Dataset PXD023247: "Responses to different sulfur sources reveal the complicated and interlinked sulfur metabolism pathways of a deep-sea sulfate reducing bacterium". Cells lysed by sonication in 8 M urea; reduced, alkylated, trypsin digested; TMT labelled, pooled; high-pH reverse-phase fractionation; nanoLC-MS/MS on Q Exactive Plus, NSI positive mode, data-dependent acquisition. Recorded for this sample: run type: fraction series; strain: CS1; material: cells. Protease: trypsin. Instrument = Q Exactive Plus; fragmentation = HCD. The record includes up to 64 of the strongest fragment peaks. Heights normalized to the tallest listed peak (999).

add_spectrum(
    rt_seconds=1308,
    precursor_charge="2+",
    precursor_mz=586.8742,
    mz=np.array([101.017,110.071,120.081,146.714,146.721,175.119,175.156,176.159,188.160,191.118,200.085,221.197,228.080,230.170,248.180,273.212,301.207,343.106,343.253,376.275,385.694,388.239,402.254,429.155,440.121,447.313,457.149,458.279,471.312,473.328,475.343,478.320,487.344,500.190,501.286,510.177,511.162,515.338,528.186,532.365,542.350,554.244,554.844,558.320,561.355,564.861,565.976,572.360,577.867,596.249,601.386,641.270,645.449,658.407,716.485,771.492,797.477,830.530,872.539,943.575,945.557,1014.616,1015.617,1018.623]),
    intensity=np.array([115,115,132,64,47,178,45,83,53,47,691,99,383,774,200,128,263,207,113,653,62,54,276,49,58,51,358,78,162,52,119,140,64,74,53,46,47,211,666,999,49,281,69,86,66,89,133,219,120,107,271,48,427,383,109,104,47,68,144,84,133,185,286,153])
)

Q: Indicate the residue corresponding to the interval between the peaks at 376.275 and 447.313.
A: gap=71.038; residue=alanine (A); residue mass=71.037

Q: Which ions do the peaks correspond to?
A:
376.275  y1+
447.313  y2+
601.386  y4+
658.407  y5+
771.492  y6+
872.539  y7+
301.207  b1+
402.254  b2+
515.338  b3+
572.360  b4+
797.477  b7+
273.212  a1+
487.344  a3+
577.867  prec-H2O++
230.170  whole tag

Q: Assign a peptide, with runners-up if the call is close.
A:
1) [TMT6plex]-ATLGPGAK[TMT6plex], 99%

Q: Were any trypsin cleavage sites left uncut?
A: The peptide contains none.

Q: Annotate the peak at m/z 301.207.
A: That's b1+ at m/z 301.207, in other words the first residue (A), charge 1+.

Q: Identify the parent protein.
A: Bifunctional protein GlmU (glmU, A0ABX6NH48), residues 374 to 381.

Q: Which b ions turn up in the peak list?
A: b1, b2, b3, b4 and b7.